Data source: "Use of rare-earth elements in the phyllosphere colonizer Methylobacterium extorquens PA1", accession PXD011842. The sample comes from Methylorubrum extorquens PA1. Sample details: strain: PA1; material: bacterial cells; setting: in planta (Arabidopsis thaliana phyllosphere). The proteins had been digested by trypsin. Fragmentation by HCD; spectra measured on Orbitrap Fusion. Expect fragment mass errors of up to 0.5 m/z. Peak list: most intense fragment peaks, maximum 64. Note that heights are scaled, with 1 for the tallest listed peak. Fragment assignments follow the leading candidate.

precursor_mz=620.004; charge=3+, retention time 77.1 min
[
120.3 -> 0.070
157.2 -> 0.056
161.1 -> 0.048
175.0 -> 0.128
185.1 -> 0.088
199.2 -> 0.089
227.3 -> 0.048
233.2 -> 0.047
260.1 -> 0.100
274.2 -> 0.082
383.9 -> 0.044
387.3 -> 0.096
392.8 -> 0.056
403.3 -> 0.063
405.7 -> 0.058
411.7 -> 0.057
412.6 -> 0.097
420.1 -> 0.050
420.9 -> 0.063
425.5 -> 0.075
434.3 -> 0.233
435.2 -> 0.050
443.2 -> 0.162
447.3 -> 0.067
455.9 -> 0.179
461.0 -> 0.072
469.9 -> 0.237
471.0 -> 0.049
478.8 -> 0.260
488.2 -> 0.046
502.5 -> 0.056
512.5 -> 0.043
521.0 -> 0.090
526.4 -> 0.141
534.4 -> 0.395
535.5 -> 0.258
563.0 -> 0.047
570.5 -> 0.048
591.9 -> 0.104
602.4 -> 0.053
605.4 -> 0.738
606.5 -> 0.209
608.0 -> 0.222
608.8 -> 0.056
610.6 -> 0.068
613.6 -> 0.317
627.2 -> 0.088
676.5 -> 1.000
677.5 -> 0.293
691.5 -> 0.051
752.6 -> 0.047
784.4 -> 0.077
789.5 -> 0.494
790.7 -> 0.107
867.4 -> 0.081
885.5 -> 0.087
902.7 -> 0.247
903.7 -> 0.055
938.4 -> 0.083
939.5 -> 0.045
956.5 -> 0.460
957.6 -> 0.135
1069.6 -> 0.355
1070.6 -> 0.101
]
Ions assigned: 175.0 y1 +R | 274.2 y2 +V | 387.3 y3 +L | 534.4 y4 +F | 605.4 y5 +A | 676.5 y6 +A | 789.5 y7 +I | 902.7 y8 +L | 784.4 b7 | 392.8 b7++ | 885.5 b8 +T | 443.2 b8++ | 956.5 b9 +A | 478.8 b9++ | 1069.6 b10 +L | 591.9 b11++ +I | 627.2 b12++ +A | 157.2 y1-H2O | 867.4 b8-H2O | 434.3 b8-H2O++ | 469.9 b9-H2O++ | 526.4 b10-H2O++ | 120.3 Imm-F | 606.5 y5 isotope | 677.5 y6 isotope | 790.7 y7 isotope | 903.7 y8 isotope | 957.6 b9 isotope | 1070.6 b10 isotope
Top hit: SGQHPYNTALIAAFLVR
Confidence: 99%
Modified residues: none
Molecular formula: C85H132N24O23
Calculated mass: 1856.9897 Da
Intensity explained: 69%
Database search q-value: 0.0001
Residues the ladder does not order: S1-N7